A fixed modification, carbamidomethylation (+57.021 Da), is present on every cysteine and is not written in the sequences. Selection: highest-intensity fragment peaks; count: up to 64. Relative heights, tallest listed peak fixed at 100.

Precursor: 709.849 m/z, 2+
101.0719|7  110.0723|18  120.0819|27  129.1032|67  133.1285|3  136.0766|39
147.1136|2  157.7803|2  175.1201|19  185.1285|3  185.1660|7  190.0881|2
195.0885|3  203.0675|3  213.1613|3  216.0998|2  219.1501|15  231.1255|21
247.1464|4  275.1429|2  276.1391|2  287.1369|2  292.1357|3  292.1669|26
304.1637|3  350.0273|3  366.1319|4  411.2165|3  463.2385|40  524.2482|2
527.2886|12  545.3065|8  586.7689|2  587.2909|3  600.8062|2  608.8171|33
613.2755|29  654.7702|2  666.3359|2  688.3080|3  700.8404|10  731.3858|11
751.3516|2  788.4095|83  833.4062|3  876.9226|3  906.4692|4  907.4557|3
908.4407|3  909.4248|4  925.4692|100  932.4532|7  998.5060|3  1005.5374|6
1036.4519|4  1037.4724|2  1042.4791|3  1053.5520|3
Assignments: [(101.0719, "Imm-Q"), (110.0723, "Imm-H"), (136.0766, "Imm-Y"), (175.1201, "y1"), (195.0885, "int. HG"), (203.0675, "b2"), (287.1369, "y2-17"), (292.1669, "int. YK"), (304.1637, "y2"), (366.1319, "b3"), (463.2385, "y7^2"), (527.2886, "y8^2"), (545.3065, "y4"), (608.8171, "y9^2"), (613.2755, "b5-18"), (666.3359, "y10^2"), (688.3080, "b6"), (700.8404, "prec-18^2"), (731.3858, "y5"), (788.4095, "y6"), (907.4557, "y7-18"), (908.4407, "y7-17"), (925.4692, "y7")]
First choice: SDYKHGWQIER
Probability: 99%
Chemical formula: C63H91N19O19
Share of listed intensity explained: 67%
Protein: E3 ubiquitin-protein ligase RNF113A (RNF113A, O15541)
Taxon: Homo sapiens
Observed mass: 1417.683 Da
Order not fixed by the main ion series: Q8-I9

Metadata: Derived from Homo sapiens. Conditions of this sample: extract: whole proteome; method: triplex SILAC (light/medium/heavy), basic reversed-phase fractionation, Q Exactive; silac mix: light DMSO, medium lenalidomide 1 uM, heavy lenalidomide 10 uM; fraction: 20. Enzymatic digestion was performed using trypsin. The spectra were recorded with HCD fragmentation.